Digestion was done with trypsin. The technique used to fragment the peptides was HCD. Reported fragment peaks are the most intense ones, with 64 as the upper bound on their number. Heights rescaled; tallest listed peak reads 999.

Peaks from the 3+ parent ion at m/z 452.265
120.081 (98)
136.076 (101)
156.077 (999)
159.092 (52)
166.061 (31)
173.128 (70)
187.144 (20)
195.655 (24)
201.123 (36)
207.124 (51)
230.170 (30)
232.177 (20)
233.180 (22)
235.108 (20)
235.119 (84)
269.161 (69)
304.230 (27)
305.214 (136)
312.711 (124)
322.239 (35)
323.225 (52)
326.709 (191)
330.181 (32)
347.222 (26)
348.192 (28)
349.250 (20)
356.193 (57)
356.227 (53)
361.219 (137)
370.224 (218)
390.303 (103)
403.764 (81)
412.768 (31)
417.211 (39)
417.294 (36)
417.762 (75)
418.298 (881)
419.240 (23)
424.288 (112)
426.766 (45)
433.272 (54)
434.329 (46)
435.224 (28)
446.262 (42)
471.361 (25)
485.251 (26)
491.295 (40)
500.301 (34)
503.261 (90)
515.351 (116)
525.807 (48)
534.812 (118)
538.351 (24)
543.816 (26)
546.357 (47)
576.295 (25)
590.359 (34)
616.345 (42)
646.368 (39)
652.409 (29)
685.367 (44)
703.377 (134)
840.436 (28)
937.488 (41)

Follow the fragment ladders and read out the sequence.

Precursor (3+) at m/z 452.265: neutral mass 1353.773 Da.

Reading the y ions from the C-terminus, with water plus a proton (19.018) as the start:
y1 156.077: +137.059 = H
y2 269.161: +113.084 = L/I
y3 356.193: +87.032 = S
y4 503.261: +147.068 = F
y5 616.345: +113.084 = L/I
y6 703.377: +87.032 = S
y7 840.436: +137.059 = H
y8 937.488: +97.052 = P
End of the y ladder to MH+: 417.29 = L/I with the terminal +304.21

b ions: N-terminus first, starting mass one proton (1.007):
b1 418.298: +417.291 = L/I with the terminal +304.21
b2 515.351: +97.053 = P
b3 652.409: +137.058 = H

Record: peptide (+304.21)-IPHSIFSLH, matched; mass 1353.773 Da, calculated. Telling L from I takes more than these masses.

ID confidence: high, 99%
What each peak is: imm(F) = 120.081 | y1 = 156.077 | internal-SI-CO = 173.128 | internal-SI = 201.123 | internal-PH-CO = 207.124 | internal-FS = 235.108 | internal-PH = 235.119 | y2 = 269.161 | whole tag = 305.214 | b3^2 = 326.709 | internal-SIF-H2O = 330.181 | internal-SIF = 348.192 | y3 = 356.193 | b4-H2O^2 = 361.219 | b4^2 = 370.224 | a1 = 390.303 | b5-H2O^2 = 417.762 | b1 = 418.298 | b5^2 = 426.766 | internal-SIFS = 435.224 | prec-H2O^3 = 446.262 | y4-H2O = 485.251 | b6-H2O^2 = 491.295 | b6^2 = 500.301 | y4 = 503.261 | b2 = 515.351 | b7-H2O^2 = 534.812 | b7^2 = 543.816 | y5 = 616.345 | b3 = 652.409 | y6-H2O = 685.367 | y6 = 703.377 | y7 = 840.436 | y8 = 937.488